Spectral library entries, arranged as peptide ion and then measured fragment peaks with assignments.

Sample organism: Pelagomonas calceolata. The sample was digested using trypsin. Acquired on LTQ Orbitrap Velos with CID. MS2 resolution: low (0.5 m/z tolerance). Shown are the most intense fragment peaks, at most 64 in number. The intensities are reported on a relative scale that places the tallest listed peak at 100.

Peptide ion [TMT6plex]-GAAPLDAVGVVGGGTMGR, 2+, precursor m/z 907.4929
287.24 7 b1
330.20 10 a2
358.16 24 b2
359.15 4 b2 13C
401.26 9 a3
428.30 3
429.24 44 b3
430.36 6 b3 13C
561.46 3
578.49 3 y6
611.59 3 a5
618.39 6 y7-NH3
635.33 15 y7
639.46 8 b5
682.75 4
734.40 10 y8
735.44 4 y8 13C
753.45 7
754.45 90 b6
755.45 27 b6 13C
824.65 3
825.55 17 b7
826.76 5
833.54 3 y9
869.02 5
872.61 4 y10-H2O
873.56 6 y10-NH3
875.37 8
924.57 10 b8
925.75 4 b8 13C
981.78 10 b9
982.65 6 b9 13C
989.58 10 y11
990.66 5 y11 13C
1042.71 3 y12-H2O
1043.58 4 y12-NH3
1052.77 4 a10
1060.64 100 y12
1061.62 52 y12 13C
1062.64 8
1080.72 12 b10
1081.73 8 b10 13C
1175.70 10 y13
1176.66 4 y13 13C
1179.78 9 b11
1180.87 6 b11 13C
1368.05 3
1369.02 4
1385.84 53 y15
1386.84 29 y15 13C
1387.93 12
1456.86 6 y16
1458.03 8
1527.92 4 y17
1584.90 4
1585.94 4
1640.08 3 b17
1642.10 3
1655.99 7
1656.92 14
1658.13 13
1658.98 11
1659.93 8
1660.93 5
Reliability: 0.99